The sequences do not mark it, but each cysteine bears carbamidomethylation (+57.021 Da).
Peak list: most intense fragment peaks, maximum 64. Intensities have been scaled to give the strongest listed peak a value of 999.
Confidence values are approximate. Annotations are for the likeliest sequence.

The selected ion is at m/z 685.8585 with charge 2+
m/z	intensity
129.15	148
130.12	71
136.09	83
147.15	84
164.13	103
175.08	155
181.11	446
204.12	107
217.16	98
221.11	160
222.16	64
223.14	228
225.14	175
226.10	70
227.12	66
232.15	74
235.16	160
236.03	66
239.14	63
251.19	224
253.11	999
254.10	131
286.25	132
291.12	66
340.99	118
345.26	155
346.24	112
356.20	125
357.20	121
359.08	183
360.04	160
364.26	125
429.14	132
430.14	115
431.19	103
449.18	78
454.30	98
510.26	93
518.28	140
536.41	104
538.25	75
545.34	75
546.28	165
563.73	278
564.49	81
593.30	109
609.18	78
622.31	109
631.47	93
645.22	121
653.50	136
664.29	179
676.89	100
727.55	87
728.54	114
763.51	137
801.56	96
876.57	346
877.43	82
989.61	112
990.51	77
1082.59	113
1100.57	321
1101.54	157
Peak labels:
y10+: 876.57
y8+: 664.29
y1-H2O+: 129.15
y6-H2O+: 518.28
y9+: 763.51
b3-H2O+: 364.26
y11+: 989.61
y7+: 593.30
y2+: 204.12
y6+: 536.41
p-H2O++: 676.89
a2+: 217.16
y1+: 147.15
y10+ M+1: 877.43
y5+: 449.18
y11+ M+1: 990.51
y3+: 291.12
Call: M[+15.9949]PHLLVAGSTGSGK - confident
Precursor error: +0.0 ppm
Matched intensity: 23%
Order taken from the database: M1-H3, T10-G11

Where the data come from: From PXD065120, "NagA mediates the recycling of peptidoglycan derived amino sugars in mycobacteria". This sample is of Mycolicibacterium smegmatis origin. The digesting enzyme was trypsin. The peptides were measured on Orbitrap Fusion. Fragments were measured at unit resolution, so match them within 0.5 m/z.